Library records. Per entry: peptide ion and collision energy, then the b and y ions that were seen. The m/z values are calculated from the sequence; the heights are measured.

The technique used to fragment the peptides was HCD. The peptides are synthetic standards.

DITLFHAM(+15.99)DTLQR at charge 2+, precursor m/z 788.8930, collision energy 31
175.119  999 y1
229.118  622 b2
303.178  100 y2
330.166  841 b3
416.262  171 y3
425.708  93 y7^2+
443.250  277 b4
494.237  575 y8^2+
517.309  391 y4
567.772  27 y9^2+
624.314  380 y10^2+
674.838  58 y11^2+
727.377  138 b6
731.380  96 y12^2+
779.372  45 y6
798.414  149 b7
850.409  543 y7
987.468  247 y8
1060.477  80 b9
1134.536  112 y9
1161.525  34 b10
1348.668  15 y11

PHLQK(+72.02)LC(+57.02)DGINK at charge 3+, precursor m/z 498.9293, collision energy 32
147.113  999 y1
235.119  400 b2
238.634  40 b4^2+
261.156  241 y2
338.692  214 b5^2+
348.203  215 b3
374.240  30 y3
431.261  138 y4
476.262  428 b4
546.288  178 y5
617.816  38 b10^2+
630.834  19 y10^2+
676.378  393 b5
789.462  103 b6

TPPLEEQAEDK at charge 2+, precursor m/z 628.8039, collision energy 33
147.113  148 y1
199.108  228 b2
262.140  115 y2
296.160  40 b3
391.182  16 y3
409.245  9 b4
462.219  73 y4
529.754  214 y9^2+
578.280  607 y10^2+
590.278  54 y5
719.321  92 y6
848.363  176 y7
961.447  150 y8
1058.500  999 y9
1110.495  28 b10
1155.553  22 y10

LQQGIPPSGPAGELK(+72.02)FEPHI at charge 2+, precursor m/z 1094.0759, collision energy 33
242.150  222 b2
269.161  148 y2
366.214  342 y3
370.208  64 b3
427.230  290 b4
540.314  93 b5
642.325  40 y5
655.343  28 y11^2+
775.896  80 y14^2+
824.422  999 y15^2+
842.441  66 y6
955.525  57 y7
1028.529  89 b19^2+
1141.589  65 y9
1309.679  96 y11
1366.700  116 y12
1453.732  129 y13
1550.785  104 y14
1647.838  850 y15

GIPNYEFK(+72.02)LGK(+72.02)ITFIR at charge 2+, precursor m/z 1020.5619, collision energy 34
171.113  61 b2
175.119  267 y1
288.203  103 y2
536.319  259 y4
649.403  178 y5
849.519  147 y6
906.541  999 y7
1019.625  724 y8
1191.604  69 b10
1219.741  573 y9
1366.809  653 y10
1495.852  365 y11
1658.915  185 y12
1772.958  97 y13

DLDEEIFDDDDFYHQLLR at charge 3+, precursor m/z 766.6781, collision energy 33
175.119  458 y1
229.118  791 b2
288.203  281 y2
333.706  93 y5^2+
344.145  583 b3
401.287  367 y3
415.238  59 y6^2+
473.188  211 b4
488.772  93 y7^2+
529.346  668 y4
546.285  148 y8^2+
602.230  214 b5
603.799  206 y9^2+
661.312  341 y10^2+
666.405  999 y5
715.314  31 b6
718.826  434 y11^2+
792.360  930 y12^2+
829.468  667 y6
848.902  237 y13^2+
913.423  91 y14^2+
976.536  561 y7
977.945  32 y15^2+
1035.458  63 y16^2+
1091.563  401 y8
1206.590  282 y9
1321.617  408 y10
1436.644  680 y11
1583.713  504 y12
1696.797  26 y13

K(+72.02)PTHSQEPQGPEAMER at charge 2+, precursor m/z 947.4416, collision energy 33
175.119  293 y1
298.176  147 b2
399.224  104 b3
506.239  158 y4
536.283  195 b4
732.334  113 y6
748.333  260 y13^2+
789.356  148 y7
798.857  111 y14^2+
847.384  174 y15^2+
880.416  118 b7
1014.467  999 y9
1143.510  192 y10
1162.549  79 b10
1271.568  139 y11
1358.600  613 y12
1495.659  113 y13
1596.707  126 y14

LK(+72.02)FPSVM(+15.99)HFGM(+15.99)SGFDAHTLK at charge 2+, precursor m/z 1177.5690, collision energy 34
147.113  46 y1
260.197  17 y2
314.207  22 b2
361.245  36 y3
461.276  30 b3
498.303  110 y4
1179.546  999 y11

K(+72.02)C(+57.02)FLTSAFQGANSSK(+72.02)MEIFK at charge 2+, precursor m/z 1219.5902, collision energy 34
147.113  482 y1
294.181  949 y2
407.265  401 y3
536.308  462 y4
667.348  616 y5
867.464  263 y6
954.496  310 y7
1041.529  449 y8
1155.571  514 y9
1283.630  999 y11
1411.689  310 y12
1558.757  397 y13
1629.794  348 y14
1716.826  399 y15
1817.874  272 y16

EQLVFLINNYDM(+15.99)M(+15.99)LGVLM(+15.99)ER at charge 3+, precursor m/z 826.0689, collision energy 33
175.119  999 y1
258.108  204 b2
371.193  422 b3
470.261  286 b4
564.267  809 y9^2+
617.329  240 b5
957.540  240 b8
1127.526  682 y9

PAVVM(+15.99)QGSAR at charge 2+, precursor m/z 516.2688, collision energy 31
169.097  999 b2
175.119  340 y1
246.156  144 y2
268.166  465 b3
333.155  74 y6^2+
367.234  38 b4
382.690  68 y7^2+
390.210  113 y4
432.224  8 y8^2+
467.742  7 y9^2+
514.269  67 b5
518.268  189 y5
642.328  45 b6
665.304  335 y6
764.372  374 y7
857.419  20 b9
863.440  282 y8
934.477  206 y9